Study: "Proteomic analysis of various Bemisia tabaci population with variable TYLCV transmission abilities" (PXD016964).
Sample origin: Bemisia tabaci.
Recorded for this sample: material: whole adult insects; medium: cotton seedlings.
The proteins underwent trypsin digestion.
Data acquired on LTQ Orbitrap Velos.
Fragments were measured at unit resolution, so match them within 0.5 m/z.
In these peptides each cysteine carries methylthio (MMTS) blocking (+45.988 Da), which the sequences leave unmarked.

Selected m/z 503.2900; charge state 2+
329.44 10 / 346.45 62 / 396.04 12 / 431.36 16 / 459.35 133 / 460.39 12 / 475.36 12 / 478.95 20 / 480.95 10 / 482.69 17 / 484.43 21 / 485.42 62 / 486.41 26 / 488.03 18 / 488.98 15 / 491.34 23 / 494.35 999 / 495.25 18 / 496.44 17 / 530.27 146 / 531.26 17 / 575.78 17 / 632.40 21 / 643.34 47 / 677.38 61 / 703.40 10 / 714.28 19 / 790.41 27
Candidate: QSIFALAQK [high, 99%]
Modifications: none | Chemical formula: C46H76N12O13 | Precursor mass error: -0.0 ppm | Protein: Isovaleryl-CoA dehydrogenase, mitochondrial (BEMITA_LOCUS6293, A0A9P0A9V1) | Residues whose order the peaks leave open: Q1-S2, L6-K9
Ions assigned: 494.35 precursor-H2O++, 530.27 y5, 459.35 y4, 677.38 y6, 643.34 b6-NH3, 790.41 y7, 632.40 a6, 531.26 y5 isotope, 460.39 y4 isotope